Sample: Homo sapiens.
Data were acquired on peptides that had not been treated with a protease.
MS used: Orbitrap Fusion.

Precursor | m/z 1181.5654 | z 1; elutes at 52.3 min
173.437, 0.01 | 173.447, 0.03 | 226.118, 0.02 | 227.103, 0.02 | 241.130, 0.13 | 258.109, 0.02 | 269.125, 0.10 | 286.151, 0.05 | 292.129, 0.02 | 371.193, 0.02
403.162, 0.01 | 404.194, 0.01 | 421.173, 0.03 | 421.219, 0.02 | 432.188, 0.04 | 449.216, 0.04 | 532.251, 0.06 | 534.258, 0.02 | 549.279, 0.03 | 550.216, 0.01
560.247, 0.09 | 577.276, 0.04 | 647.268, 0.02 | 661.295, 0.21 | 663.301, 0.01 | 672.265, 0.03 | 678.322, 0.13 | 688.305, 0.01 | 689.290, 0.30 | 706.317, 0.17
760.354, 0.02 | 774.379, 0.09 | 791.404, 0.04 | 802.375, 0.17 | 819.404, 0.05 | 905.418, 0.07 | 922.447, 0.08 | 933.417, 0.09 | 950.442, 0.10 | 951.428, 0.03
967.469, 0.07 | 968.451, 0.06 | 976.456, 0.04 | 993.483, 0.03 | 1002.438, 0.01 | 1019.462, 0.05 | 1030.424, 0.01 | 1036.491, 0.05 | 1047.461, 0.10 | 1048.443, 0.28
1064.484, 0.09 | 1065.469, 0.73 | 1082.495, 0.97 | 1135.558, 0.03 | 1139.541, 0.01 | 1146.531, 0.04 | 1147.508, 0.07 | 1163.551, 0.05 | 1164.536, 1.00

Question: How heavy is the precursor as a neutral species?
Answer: Taking the proton mass 1.00728 off the m/z and then multiplying by 1 gives 1180.558 Da.

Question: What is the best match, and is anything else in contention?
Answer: REYQELMNV
Match confidence: high
Runners-up: -

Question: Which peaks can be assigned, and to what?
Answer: 286.151: b2 | 449.216: b3 | 577.276: b4 | 706.317: b5 | 819.404: b6 | 950.442: b7 | 1064.484: b8 | 560.247: b4-NH3 | 688.305: b5-H2O | 689.290: b5-NH3 | 802.375: b6-NH3 | 933.417: b7-NH3 | 1047.461: b8-NH3 | 421.219: a3 | 549.279: a4 | 678.322: a5 | 791.404: a6 | 922.447: a7 | 1036.491: a8 | 1163.551: precursor-H2O | 1164.536: precursor-NH3 | 371.193: int(QEL) | 403.162: int(EYQ-H2O) | 421.173: int(EYQ) | 534.258: int(YQEL) | 550.216: int(EYQE)